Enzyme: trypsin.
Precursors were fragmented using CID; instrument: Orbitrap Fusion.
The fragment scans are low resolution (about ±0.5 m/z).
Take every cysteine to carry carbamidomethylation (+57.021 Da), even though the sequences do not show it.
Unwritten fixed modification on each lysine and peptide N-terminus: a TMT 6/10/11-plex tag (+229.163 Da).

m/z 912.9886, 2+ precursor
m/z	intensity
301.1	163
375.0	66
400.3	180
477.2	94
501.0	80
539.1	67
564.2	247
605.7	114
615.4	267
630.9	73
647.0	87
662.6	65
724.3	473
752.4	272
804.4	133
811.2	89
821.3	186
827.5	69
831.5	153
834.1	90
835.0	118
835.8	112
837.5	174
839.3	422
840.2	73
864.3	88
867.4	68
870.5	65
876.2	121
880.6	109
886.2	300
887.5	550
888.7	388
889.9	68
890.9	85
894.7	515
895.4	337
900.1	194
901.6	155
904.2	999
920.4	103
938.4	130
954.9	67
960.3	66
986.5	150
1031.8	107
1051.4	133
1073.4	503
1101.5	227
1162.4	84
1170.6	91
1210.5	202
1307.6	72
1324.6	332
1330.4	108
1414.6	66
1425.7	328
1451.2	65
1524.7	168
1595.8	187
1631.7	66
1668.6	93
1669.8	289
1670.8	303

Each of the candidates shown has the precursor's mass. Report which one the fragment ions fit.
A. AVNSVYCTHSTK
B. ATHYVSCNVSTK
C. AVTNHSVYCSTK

Answer: C, AVTNHSVYCSTK. b and y ions matched to peaks: 7 for A, 8 for B and 21 for C.

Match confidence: 0.99
Fragment ions: 301.1: b1; 400.3: b2; 477.2: y2; 564.2: y3; 605.7: y8++; 615.4: b4; 724.3: y4; 752.4: b5; 839.3: b6; 840.2: b6 13C; 870.5: y5-NH3; 887.5: y5; 904.2: p-H2O++; 920.4: b7-H2O; 938.4: b7; 986.5: y6; 1073.4: y7; 1101.5: b8; 1210.5: y8; 1307.6: y9-NH3; 1324.6: y9; 1425.7: y10; 1524.7: y11